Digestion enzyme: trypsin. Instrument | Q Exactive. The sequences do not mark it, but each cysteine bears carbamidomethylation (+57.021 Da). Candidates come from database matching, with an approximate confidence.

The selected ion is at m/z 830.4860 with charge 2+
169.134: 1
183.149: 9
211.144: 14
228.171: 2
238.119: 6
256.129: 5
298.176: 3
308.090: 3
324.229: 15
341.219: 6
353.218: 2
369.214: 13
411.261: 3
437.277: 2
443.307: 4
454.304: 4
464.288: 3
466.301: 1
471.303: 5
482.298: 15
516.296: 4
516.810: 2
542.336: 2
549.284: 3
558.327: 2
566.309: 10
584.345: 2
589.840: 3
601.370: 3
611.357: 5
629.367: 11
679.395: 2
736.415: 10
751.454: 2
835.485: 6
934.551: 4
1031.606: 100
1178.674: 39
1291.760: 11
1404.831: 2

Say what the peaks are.
| m/z | ion |
|---|---|
| 566.309 | y4 |
| 679.395 | y5 |
| 736.415 | y6 |
| 835.485 | y7 |
| 934.551 | y8 |
| 1031.606 | y9 |
| 1178.674 | y10 |
| 589.840 | y10 2+ |
| 1291.760 | y11 |
| 1404.831 | y12 |
| 751.454 | y13 2+ |
| 256.129 | b3 |
| 369.214 | b4 |
| 482.298 | b5 |
| 629.367 | b6 |
| 549.284 | y4-NH3 |
| 238.119 | b3-H2O |
| 464.288 | b5-H2O |
| 611.357 | b6-H2O |
| 341.219 | a4 |
| 454.304 | a5 |
| 601.370 | a6 |
| 183.149 | PL-CO internal |
| 211.144 | PL internal |
| 298.176 | SPL internal |
| 324.229 | PLL internal |
| 353.218 | PVVG internal |
| 411.261 | SPLL internal |
| 466.301 | PVVGI internal |

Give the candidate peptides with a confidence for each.
ASPLLFPVVGIPFFR
ID confidence: firm
Close rivals: none